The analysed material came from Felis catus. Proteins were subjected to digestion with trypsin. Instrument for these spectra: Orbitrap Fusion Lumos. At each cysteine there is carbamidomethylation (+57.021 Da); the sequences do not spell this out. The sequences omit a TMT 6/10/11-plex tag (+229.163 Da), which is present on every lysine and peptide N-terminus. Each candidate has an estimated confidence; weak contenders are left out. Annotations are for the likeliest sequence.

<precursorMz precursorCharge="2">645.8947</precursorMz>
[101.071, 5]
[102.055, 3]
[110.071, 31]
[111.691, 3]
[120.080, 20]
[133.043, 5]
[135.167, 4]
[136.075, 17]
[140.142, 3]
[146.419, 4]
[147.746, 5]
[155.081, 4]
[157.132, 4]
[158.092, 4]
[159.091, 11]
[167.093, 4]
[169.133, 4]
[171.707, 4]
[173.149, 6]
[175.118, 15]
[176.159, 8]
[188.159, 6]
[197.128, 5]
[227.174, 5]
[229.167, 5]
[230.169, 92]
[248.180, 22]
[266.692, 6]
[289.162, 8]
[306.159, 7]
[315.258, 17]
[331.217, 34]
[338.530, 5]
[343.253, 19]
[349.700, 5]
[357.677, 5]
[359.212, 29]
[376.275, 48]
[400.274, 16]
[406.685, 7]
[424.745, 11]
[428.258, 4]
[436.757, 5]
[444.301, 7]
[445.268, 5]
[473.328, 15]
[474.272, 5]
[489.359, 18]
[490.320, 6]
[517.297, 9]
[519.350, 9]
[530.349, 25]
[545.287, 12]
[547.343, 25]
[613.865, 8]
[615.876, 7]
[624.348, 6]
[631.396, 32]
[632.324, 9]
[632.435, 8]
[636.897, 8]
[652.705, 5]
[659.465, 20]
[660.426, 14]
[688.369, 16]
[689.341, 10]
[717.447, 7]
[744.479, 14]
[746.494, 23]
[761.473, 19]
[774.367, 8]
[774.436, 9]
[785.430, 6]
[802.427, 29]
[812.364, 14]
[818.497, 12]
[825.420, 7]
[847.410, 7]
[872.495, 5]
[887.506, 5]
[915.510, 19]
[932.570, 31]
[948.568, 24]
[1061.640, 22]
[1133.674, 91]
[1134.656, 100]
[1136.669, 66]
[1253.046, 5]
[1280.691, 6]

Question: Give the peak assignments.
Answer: 376.275 y1 +K; 489.359 y2 +L; 659.465 y4 +GL; 746.494 y5 +S; 932.570 y6 +W; 359.212 b1 +E; 545.287 b2 +W; 632.324 b3 +S; 689.341 b4 +G; 802.427 b5 +L; 915.510 b6 +L; 331.217 a1; 517.297 a2; 774.436 a5; 102.055 Imm-E; 159.091 Imm-W; 230.169 intact tag

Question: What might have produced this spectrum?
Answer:
1. EWSGLLK (99%)

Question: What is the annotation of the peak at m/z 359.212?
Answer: It is b1 at m/z 359.212: the first residue (E), charge 1+.

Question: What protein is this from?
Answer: ATP-dependent 6-phosphofructokinase (PFKP, A0ABI7YTJ9), residues 272 to 278.